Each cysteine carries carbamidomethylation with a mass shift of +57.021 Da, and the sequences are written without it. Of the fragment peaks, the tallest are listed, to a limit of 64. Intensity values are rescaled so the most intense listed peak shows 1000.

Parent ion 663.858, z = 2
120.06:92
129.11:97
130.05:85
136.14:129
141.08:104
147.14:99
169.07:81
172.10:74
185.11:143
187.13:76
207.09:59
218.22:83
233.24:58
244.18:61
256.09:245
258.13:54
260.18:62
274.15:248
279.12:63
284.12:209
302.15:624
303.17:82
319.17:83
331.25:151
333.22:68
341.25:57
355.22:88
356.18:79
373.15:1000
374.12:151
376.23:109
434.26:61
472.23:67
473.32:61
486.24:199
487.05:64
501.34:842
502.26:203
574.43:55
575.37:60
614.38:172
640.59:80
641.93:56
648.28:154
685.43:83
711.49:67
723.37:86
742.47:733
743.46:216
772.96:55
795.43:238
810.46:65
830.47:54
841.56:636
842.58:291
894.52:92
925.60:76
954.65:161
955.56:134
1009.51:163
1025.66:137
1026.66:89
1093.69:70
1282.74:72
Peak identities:
y1 +K 147.14
y2 +A 218.22
y3 +D 333.22
y5 +PA 501.34
y6 +I 614.38
y7 +A 685.43
y8 +G 742.47
y9 +V 841.56
y10 +I 954.65
y11 +A 1025.66
b2 +DW 302.15
b3 +A 373.15
b4 +I 486.24
y1-H2O 129.11
b2-H2O 284.12
b3-H2O 355.22
a2 274.15
b3 13C 374.12
b4 13C 487.05
y5 13C 502.26
y8 13C 743.46
y9 13C 842.58
y11 13C 1026.66
Candidate: DWAIVGAIPADAK (confidence 99%)
Mods: none
Calculated monoisotopic mass: 1325.6980 Da
Bond coverage: 10 of 12
From protein: Vinylacetyl-CoA Delta-isomerase (Nmar_0207, A9A1Y2)
Protein's organism: Nitrosopumilus maritimus
Neutral mass: 1325.701 Da

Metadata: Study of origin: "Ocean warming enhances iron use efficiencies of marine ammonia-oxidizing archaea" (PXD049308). The sample originates from Nitrosopumilus maritimus SCM1. Experimental condition: strain: SCM1; material: whole cells; medium: trace metal clean medium with 1 mM ammonia. Proteins were digested with trypsin. The peptides were measured on Orbitrap Fusion. Fragment m/z values are accurate only to about 0.5.